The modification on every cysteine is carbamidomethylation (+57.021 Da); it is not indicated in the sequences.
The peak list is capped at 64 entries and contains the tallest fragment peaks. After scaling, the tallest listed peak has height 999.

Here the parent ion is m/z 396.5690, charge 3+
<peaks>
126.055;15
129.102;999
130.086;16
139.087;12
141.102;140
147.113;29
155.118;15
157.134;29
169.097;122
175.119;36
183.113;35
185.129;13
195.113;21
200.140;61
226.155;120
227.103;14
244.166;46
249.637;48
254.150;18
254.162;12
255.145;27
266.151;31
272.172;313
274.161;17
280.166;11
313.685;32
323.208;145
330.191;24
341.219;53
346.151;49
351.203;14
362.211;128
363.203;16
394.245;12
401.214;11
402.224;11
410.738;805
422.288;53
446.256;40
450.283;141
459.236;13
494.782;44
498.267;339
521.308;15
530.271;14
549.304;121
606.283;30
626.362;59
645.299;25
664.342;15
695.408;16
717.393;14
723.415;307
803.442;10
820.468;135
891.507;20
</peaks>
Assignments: internal-PA-CO = 141.102, internal-PA = 169.097, y1 = 175.119, b2-NH3 = 183.113, internal-PP = 195.113, b2 = 200.140, internal-KP = 226.155, internal-PE = 227.103, y4^2 = 249.637, y2-H2O = 254.162, y2-NH3 = 255.145, internal-PAP = 266.151, y2 = 272.172, b3-NH3 = 280.166, y5^2 = 313.685, internal-PPK = 323.208, y9^3 = 330.191, b4-NH3 = 351.203, y6^2 = 362.211, internal-PAPP = 363.203, b8^2 = 394.245, y3 = 401.214, y7-NH3^2 = 402.224, y7^2 = 410.738, y8^2 = 446.256, y9^2 = 494.782, y4 = 498.267, internal-PPKPE = 549.304, y5 = 626.362, y6 = 723.415, y7-NH3 = 803.442, y7 = 820.468, y8 = 891.507
Call: AKPAPPKPEPR
Confidence: confident
Mods: none
Chemical formula: C54H90N16O14
Explained intensity: 66%
From protein: High mobility group nucleosome-binding domain-containing protein 4 (HMGN4, O00479)
Measured neutral mass: 1186.685 Da

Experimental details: The sample was sourced from Homo sapiens. Conditions of this sample: clinical group: histologically normal; time: adult; material: pancreas; extract: basic reversed-phase peptide fractionation; method: basic reversed-phase fractionation, LTQ Orbitrap Elite; fraction: 13. The technique used to fragment the peptides was HCD.